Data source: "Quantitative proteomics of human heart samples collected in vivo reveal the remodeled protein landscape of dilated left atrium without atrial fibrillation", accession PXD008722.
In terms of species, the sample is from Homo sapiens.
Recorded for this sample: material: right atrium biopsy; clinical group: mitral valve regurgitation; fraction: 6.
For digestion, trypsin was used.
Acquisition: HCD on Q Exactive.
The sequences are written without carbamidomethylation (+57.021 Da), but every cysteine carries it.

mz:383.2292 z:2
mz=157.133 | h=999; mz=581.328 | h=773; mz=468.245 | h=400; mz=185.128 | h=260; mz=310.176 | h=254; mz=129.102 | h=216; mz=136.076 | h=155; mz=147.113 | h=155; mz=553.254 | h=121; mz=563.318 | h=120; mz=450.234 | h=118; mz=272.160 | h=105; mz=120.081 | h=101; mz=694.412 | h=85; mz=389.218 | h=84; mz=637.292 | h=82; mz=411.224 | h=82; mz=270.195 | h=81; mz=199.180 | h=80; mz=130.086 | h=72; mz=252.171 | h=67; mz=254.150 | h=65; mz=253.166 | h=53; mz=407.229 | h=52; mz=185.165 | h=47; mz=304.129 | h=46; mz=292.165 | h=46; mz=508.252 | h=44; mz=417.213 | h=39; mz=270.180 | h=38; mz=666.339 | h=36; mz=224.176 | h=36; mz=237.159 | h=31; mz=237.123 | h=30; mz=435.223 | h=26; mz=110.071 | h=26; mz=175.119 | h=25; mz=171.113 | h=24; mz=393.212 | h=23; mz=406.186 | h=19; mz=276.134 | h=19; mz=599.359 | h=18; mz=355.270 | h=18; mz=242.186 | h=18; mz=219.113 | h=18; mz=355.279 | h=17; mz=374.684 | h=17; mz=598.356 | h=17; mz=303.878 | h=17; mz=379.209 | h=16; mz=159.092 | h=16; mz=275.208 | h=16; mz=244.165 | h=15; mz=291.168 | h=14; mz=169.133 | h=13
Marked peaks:
- y1 +K, 147.113
- y2 +Y, 310.176
- y3 +T, 411.224
- y4 +G, 468.245
- y5 +L, 581.328
- y5^2+, 291.168
- y6 +L, 694.412
- b2 +AL, 185.128
- y1-H2O, 129.102
- y1-NH3, 130.086
- y2-H2O, 292.165
- y3-H2O, 393.212
- y4-H2O, 450.234
- y5-H2O, 563.318
- a2, 157.133
- int. LG, 171.113
- int. LGT-H2O, 254.150
- int. LGT, 272.160
- int. LGTY, 435.223
- Imm-Y, 136.076
Best hit: ALLGTYK (0.99)
Formula: C36H60N8O10
Theoretical neutral mass: 764.4432 Da
Precursor mass error: +0.8 ppm
Intensity explained: 74%
Backbone bonds with an ion: 6 of 6
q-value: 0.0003
Protein: Lipopolysaccharide-induced tumor necrosis factor-alpha factor (LITAF, Q99732)
Protein's organism: Homo sapiens
Order not fixed by the main ion series: none